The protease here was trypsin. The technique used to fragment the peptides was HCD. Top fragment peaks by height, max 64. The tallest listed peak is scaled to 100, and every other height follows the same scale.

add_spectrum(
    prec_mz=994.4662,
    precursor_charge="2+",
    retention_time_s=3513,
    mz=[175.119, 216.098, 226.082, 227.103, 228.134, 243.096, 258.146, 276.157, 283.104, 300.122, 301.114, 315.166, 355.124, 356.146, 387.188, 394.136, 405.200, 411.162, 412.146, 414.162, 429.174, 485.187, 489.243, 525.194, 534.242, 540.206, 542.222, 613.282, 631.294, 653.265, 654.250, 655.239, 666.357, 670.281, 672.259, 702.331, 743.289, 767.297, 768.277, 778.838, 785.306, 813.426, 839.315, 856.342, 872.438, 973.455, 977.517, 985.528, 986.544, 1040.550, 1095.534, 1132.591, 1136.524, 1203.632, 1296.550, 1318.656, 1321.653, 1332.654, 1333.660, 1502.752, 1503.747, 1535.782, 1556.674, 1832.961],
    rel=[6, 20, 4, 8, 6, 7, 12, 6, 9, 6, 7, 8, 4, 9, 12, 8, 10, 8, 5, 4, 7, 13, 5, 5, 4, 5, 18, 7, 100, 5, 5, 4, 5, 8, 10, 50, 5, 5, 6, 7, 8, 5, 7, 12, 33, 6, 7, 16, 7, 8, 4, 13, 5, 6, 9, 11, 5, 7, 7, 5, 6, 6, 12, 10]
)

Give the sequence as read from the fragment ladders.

With a charge of 2+, the precursor at m/z 994.4662 amounts to 1986.918 Da as a neutral molecule.

y ladder, read from the C-terminal end, beginning with water plus a proton (19.018):
y2 276.157: +257.139 = a gap consistent with E + K, or R + T
y3 405.200: +129.043 = E
y4 534.242: +129.042 = E
y5 631.294: +97.052 = P
y6 702.331: +71.037 = A
y8 872.438: +170.107 = a gap consistent with A + V, or G + L/I
y9 985.528: +113.090 = L/I
y10 1132.591: +147.063 = F
y11 1203.632: +71.041 = A
y12 1318.656: +115.024 = D
Spacing between the final y ion and MH+: 669.27 = a gap, left open

We read the b series from the N-terminus, starting from a proton (1.007):
b2 243.096: +242.089 = a gap consistent with N + Q
b3 300.122: +57.026 = G
b4 414.162: +114.040 = N
b5 542.222: +128.060 = Q
b6 670.281: +128.059 = Q
b7 785.306: +115.025 = D
b8 856.342: +71.036 = A

The steps fix [gap 242.089]GNQQDAFL[gap 170.107]APEE[gap 257.139], where a mass stands for residues that they leave open. L is written for L/I.

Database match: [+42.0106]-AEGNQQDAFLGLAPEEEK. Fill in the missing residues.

The gap of 242.089 is [+42.0106]-AE, calculated 242.090.
The gap of 170.107 is GL, calculated 170.106.
The gap of 257.139 is EK, calculated 257.138.
The whole peptide comes to 1986.917 Da, against 1986.918 measured.

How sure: high
Peak labels: y2 +EK (276.157), y3 +E (405.200), y4 +E (534.242), y5 +P (631.294), y6 +A (702.331), y8 +GL (872.438), y9 +L (985.528), y10 +F (1132.591), y11 +A (1203.632), y12 +D (1318.656), b2 +[+42.0106]-AE (243.096), b3 +G (300.122), b4 +N (414.162), b5 +Q (542.222), b6 +Q (670.281), b7 +D (785.306), b8 +A (856.342), y2-H2O (258.146), y3-H2O (387.188), y5-H2O (613.282), b5-NH3 (525.194), b7-H2O (767.297), b7-NH3 (768.277), b8-NH3 (839.315), int. PE (227.103), int. EGN-H2O (283.104), int. EGN (301.114), int. PEE (356.146), int. EGNQ (429.174), int. PEEE (485.187)